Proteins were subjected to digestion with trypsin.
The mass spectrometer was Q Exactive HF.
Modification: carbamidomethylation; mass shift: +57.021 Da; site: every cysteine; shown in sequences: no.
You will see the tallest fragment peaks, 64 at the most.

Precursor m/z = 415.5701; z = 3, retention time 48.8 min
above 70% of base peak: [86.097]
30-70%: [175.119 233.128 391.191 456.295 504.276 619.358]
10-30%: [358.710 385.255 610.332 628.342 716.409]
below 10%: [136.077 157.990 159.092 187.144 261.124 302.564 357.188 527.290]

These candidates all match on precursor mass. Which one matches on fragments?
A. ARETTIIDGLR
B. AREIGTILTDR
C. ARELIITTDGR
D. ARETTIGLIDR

B. Matched b and y ions: 2 for A, 6 for B, 2 for C and 2 for D.

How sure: 99%
Matched peaks: 175.119: y1 +R; 391.191: y3 +TD; 504.276: y4 +L; 357.188: b3 +ARE; 527.290: b5 +IG; 628.342: b6 +T; 610.332: b6-H2O; 86.097: imm. L/I
Probably mixed in: IPYAPIR (2+), giving 385.255: y3; 456.295: y4; 619.358: y5; 716.409: y6